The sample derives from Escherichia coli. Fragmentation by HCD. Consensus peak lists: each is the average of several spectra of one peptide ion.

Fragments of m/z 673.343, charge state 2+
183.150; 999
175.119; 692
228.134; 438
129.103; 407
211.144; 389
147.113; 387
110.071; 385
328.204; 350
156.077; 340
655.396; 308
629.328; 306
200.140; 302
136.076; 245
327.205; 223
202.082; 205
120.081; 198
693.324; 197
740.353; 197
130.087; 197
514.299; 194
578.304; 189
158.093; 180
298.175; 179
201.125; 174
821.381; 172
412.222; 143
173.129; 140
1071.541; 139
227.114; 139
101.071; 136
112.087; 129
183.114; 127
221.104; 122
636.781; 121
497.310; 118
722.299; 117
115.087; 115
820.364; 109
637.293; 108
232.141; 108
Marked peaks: 183.150 a2 | 129.103 y1-H2O | 211.144 b2 | 147.113 y1 | 629.328 y6-CH4SO | 693.324 y6 | 130.087 y1-NH3 | 514.299 y5-CH4SO | 578.304 y5 | 298.175 b3 | 821.381 y7 | 412.222 b4 | 1071.541 y10-CH4SO | 101.071 immonium Q
Assignment: PLSNLQN[Deamidated]GQM[Oxidation]VK, 99%
PTMs: deamidation on N7 and oxidation on M10
Elemental formula: C56H96N16O20S
Monoisotopic mass: 1344.6708 Da
Source protein: Cell division protein YtfB (ytfB, P39310)
Location: 165-176
Protein's organism: Escherichia coli
Residues whose order the peaks leave open: P1-L2, G8-V11